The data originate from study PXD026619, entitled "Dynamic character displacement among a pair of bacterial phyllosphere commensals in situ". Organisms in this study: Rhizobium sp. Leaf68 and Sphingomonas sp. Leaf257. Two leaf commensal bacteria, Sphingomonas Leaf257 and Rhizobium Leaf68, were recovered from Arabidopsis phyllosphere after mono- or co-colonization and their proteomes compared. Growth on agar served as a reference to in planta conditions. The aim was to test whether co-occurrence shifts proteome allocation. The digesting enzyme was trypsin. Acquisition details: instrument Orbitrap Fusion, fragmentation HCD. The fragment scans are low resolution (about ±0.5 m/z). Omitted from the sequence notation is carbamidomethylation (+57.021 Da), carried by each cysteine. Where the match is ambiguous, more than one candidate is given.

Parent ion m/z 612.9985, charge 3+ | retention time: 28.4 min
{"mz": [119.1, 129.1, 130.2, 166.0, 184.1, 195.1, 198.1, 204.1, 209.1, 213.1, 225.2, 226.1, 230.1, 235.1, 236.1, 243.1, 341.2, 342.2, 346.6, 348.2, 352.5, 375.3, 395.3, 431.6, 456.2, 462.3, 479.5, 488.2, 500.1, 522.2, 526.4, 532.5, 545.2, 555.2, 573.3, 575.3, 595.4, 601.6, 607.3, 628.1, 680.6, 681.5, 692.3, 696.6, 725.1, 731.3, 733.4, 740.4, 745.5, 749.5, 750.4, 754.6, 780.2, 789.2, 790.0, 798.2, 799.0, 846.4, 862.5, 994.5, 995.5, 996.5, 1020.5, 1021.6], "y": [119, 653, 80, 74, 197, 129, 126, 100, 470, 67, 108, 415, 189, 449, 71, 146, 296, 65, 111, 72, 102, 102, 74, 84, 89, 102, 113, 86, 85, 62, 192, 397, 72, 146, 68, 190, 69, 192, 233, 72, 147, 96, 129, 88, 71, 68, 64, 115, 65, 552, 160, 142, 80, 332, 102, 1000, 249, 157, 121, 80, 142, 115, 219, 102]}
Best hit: NKPHLNIGTIGHVDHGK (very high, 99%)
PTMs: none; Calculated mass: 1835.9755 Da; Mass error: -1.0 ppm; Matched intensity: 55%
Ions assigned: 798.2 = y15^2, 129.1 = y1-H2O, 749.5 = y7 or y14^2, 226.1 = b2-NH3, 532.5 = y15^3, 789.2 = y15-H2O^2, 341.2 = y3, 607.3 = prec-H2O^3, 1020.5 = y10, 575.3 = y16^3, 846.4 = b16^2, 243.1 = b2, 555.2 = y5, 692.3 = y6, 862.5 = y8, 479.5 = b9-H2O^2, 346.6 = y6^2, 225.2 = b2-H2O, 375.3 = y7^2, 1021.6 = y10 isotope, 204.1 = y2, 456.2 = y4, 488.2 = b9^2, 431.6 = y8^2, 731.3 = y7-H2O